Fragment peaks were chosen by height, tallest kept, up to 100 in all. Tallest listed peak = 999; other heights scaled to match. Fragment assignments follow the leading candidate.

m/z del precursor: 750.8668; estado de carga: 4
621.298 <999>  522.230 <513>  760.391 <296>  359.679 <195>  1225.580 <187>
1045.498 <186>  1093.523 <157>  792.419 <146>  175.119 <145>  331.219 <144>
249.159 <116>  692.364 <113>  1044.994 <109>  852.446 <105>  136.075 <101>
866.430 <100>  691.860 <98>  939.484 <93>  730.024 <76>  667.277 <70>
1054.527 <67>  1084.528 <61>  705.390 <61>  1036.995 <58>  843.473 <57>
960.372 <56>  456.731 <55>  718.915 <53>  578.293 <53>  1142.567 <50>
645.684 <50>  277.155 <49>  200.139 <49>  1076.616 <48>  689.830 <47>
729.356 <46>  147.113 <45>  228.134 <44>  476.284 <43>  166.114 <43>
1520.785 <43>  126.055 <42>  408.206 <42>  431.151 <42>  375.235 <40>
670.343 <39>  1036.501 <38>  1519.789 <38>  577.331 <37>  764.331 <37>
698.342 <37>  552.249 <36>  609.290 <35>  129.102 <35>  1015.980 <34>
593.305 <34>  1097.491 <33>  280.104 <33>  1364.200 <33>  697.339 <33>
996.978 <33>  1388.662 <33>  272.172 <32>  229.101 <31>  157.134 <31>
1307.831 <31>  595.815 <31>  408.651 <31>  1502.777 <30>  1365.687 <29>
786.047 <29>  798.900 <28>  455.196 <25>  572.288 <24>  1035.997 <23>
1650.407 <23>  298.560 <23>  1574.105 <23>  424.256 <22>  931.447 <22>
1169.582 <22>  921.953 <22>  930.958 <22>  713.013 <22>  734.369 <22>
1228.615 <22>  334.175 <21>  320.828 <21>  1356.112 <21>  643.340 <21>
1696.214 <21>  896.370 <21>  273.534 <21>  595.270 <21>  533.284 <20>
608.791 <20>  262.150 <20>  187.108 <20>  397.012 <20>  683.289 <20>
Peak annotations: 175.12 [y1 +R] | 331.22 [y2 +R] | 166.11 [y2^2] | 643.34 [y10^2] | 691.86 [y11^2 +P] | 760.39 [y12^2 +H] | 866.43 [y14^2 +PD] | 930.96 [y15^2 +E] | 1044.99 [y17^2 +PM] | 1093.52 [y18^2 +P] | 729.36 [y18^3] | 522.23 [b4] | 621.30 [b5 +V] | 359.68 [b6^2 +P] | 408.21 [b7^2 +P] | 456.73 [b8^2 +P] | 1365.69 [y11-17] | 921.95 [y15-18^2] | 1036.00 [y17-18^2] | 1084.53 [y18-18^2] | 593.31 [a5] | 200.14 [internal-NI-28] | 228.13 [internal-NI] | 229.10 [internal-PM] | 455.20 [internal-PPME] | 552.25 [internal-PPPME] | 667.28 [internal-PPMEPD] | 136.08 [Y immonium] | 692.36 [y11^2 13C] | 1036.50 [y17-18^2 13C] | 1037.00 [y17-18^2 13C2] | 1045.50 [y17^2 13C]
Ranking: {"RSYDVPPPPMEPDHPFYSNISKDRR": 0.99}
Mods: none
Chemical formula: C133H198N38O40S
Theoretical neutral mass: 2999.4348 Da
Intensity explained: 58%
Bonds covered: 12 of 24
Precursor neutral mass: 2999.438 Da
Stretches of unproven order: R1-D4, P9-M10, P12-D13, F16-D23

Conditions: The biological material was derived from Homo sapiens. Sample conditions: clinical group: histologically normal; time: fetal; material: ovary; extract: basic reversed-phase peptide fractionation; method: basic reversed-phase fractionation, LTQ Orbitrap Elite; fraction: 11. The proteins were cleaved with trypsin. The fragments were produced by HCD.